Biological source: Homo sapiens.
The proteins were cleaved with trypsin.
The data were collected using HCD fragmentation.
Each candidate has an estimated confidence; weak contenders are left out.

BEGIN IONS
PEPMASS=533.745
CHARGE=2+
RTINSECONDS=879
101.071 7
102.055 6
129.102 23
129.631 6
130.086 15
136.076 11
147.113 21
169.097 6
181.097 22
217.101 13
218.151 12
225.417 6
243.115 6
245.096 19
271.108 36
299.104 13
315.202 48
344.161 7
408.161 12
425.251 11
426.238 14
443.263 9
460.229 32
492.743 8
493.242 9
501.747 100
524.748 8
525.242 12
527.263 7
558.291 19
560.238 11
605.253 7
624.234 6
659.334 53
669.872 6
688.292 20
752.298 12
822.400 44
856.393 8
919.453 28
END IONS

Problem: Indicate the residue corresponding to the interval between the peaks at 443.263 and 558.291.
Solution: gap=115.028; residue=aspartate (D); residue mass=115.027

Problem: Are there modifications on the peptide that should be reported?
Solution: Yes: oxidation on M1.

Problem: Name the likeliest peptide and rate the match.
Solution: M[Oxidation]PYTDQPAK - high

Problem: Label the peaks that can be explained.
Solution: 147.113 = y1, 218.151 = y2, 315.202 = y3, 443.263 = y4, 558.291 = y5, 659.334 = y6, 822.400 = y7, 919.453 = y8, 460.229 = y8++, 245.096 = b2, 408.161 = b3, 624.234 = b5, 752.298 = b6, 129.102 = y1-H2O, 130.086 = y1-NH3, 425.251 = y4-H2O, 426.238 = y4-NH3, 181.097 = b2-CH4SO, 344.161 = b3-CH4SO, 560.238 = b5-CH4SO, 688.292 = b6-CH4SO, 217.101 = a2, 501.747 = p-CH4SO++, 524.748 = p-H2O++, 525.242 = p-NH3++, 169.097 = internal PA, 101.071 = immonium Q, 136.076 = immonium Y

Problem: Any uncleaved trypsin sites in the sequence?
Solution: It has none.

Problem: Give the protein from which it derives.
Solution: Integrin alpha-8 (ITGA8, P53708), residues 979 to 987.